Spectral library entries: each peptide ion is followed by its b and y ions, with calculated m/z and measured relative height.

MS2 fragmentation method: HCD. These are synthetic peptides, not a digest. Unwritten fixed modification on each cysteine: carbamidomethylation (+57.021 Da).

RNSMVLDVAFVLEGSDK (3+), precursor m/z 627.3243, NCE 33
147.113 9 y1
262.140 4 y2
294.650 2 b5++
349.172 5 y3
351.192 4 b6++
358.183 1 b3
406.193 25 y4
408.705 8 b7++
458.239 10 b8++
489.224 13 b4
493.758 7 b9++
535.236 23 y5
567.292 1 b10++
588.292 39 b5
590.298 1 y11++
648.320 51 y6
701.376 10 b6
747.388 35 y7
816.403 100 b7
894.457 41 y8
915.472 18 b8
965.494 24 y9
986.509 40 b9
1064.562 3 y10
1133.577 11 b10
1179.589 2 y11
1232.646 1 b11

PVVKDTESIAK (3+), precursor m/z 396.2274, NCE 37
147.113 84 y1
197.128 74 b2
212.650 1 b4++
218.150 100 y2
270.163 6 b5++
296.197 21 b3
331.234 16 y3
385.208 4 b7++
418.266 40 y4
424.292 2 b4
428.724 5 b8++
446.243 13 y8++
495.777 2 y9++
539.319 6 b5
547.309 14 y5
640.366 3 b6
648.356 22 y6
763.383 45 y7
769.409 3 b7
856.441 11 b8
891.478 18 y8
990.547 2 y9

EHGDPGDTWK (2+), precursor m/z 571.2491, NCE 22
147.113 8 y1
267.109 58 b2
324.130 5 b3
333.192 5 y2
434.240 20 y3
439.157 44 b4
506.728 34 y9++
536.210 1 b5
549.267 1 y4
606.288 3 y5
703.341 100 y6
708.258 10 b7
809.306 4 b8
818.368 8 y7
875.389 77 y8
995.385 6 b9

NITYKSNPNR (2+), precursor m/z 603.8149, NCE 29
175.119 7 y1
228.134 42 b2
329.182 16 b3
358.196 13 y6++
386.215 16 y3
439.728 9 y7++
490.251 82 y8++
492.245 1 b4
500.258 13 y4
546.793 13 y9++
587.290 64 y5
707.372 3 b6
715.385 46 y6
821.415 3 b7
878.448 57 y7
979.496 100 y8
1032.511 1 b9

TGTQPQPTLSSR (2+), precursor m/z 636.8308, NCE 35
159.076 13 b2
175.119 7 y1
260.124 5 b3
330.687 2 y6++
349.183 5 y3
388.183 6 b4
443.243 6 y8++
462.267 3 y4
660.367 37 y6
788.426 6 y7
885.479 100 y8

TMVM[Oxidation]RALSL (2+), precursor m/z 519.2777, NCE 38
132.102 68 y1
219.134 96 y2
233.095 82 b2
318.154 8 b5++
332.164 6 b3
353.672 4 b6++
559.356 45 y5
635.300 19 b5
706.392 60 y6
805.460 100 y7
819.422 16 b7
906.454 8 b8
936.501 8 y8

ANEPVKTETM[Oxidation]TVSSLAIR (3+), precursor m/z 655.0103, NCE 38
175.119 26 y1
186.087 50 b2
315.130 12 b3
472.324 6 y4
559.356 18 y5
639.346 2 b6
646.388 100 y6
726.890 2 y13++
740.394 2 b7
745.457 23 y7
846.504 23 y8
869.436 3 b8
1094.587 2 y10
1324.678 2 y12

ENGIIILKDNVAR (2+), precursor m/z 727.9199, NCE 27
175.119 14 y1
244.093 7 b2
246.156 5 y2
301.114 47 b3
345.224 3 y3
408.240 2 y7++
414.198 46 b4
459.267 27 y4
464.782 5 y8++
521.324 37 y9++
527.282 25 b5
574.294 37 y5
577.866 7 y10++
606.377 33 y11++
640.366 14 b6
663.399 18 y12++
702.389 66 y6
753.451 6 b7
815.473 86 y7
928.557 100 y8
996.572 8 b9
1041.641 95 y9
1110.615 2 b10
1154.726 4 y10
1211.747 8 y11
1280.721 2 b12

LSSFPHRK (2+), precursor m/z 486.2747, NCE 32
147.113 95 y1
201.123 29 b2
269.166 28 y4++
386.217 31 y6++
537.326 100 y4
684.394 49 y5
771.426 42 y6
858.458 39 y7

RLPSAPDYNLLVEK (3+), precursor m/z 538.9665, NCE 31
147.113 9 y1
184.126 1 b3++
227.642 1 b4++
263.161 1 b5++
270.192 5 b2
276.155 12 y2
301.200 1 y5++
311.687 1 b6++
367.245 1 b3
369.201 1 b7++
375.224 15 y3
439.753 1 y7++
450.732 1 b8++
454.277 22 b4
488.308 17 y4
507.754 2 b9++
525.314 100 b5
545.793 48 y9++
564.296 4 b10++
581.311 1 y10++
601.392 12 y5
620.838 1 b11++
673.354 1 y12++
715.435 15 y6
737.394 28 b7
878.498 13 y7
900.457 4 b8
993.525 13 y8
1014.500 5 b9
1090.578 7 y9
1127.584 1 b10
1240.668 1 b11

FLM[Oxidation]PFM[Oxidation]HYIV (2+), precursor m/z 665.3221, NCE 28
261.160 47 b2
408.195 71 b3
531.293 14 y4
535.246 22 y8++
550.241 24 b8++
678.328 17 y5
922.449 100 y7
1069.484 38 y8